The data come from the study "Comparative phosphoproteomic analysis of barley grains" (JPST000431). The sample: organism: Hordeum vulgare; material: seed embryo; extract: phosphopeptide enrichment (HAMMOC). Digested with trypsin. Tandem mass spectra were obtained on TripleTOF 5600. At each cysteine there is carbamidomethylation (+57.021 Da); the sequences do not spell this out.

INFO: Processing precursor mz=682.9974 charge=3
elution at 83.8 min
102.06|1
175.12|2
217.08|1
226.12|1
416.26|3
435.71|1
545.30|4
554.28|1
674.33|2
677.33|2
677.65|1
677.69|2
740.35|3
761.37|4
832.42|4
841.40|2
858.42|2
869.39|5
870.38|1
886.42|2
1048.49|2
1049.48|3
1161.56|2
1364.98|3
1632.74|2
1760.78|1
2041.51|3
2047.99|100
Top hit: RNSRGEGEISEASEEQIR
Conf.: probable
Modifications: none; Molecular formula: C80H135N29O34; Precursor mass error: -1.1 ppm; Share of listed intensity explained: 21%; Bonds covered: 7 of 17; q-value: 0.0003; Residues whose order the peaks leave open: R1-E6, G7-E8, S10-E11, S13-E14, Q16-R18
Fragment matches:
102.06	E immonium
416.26	y3
545.30	y4
554.28	b5-NH3
674.33	y12 2+
677.33	parent-NH3 3+
740.35	b7-NH3
761.37	y6
832.42	y7
858.42	a8
869.39	b8-NH3
886.42	b8
1048.49	y9
1161.56	y10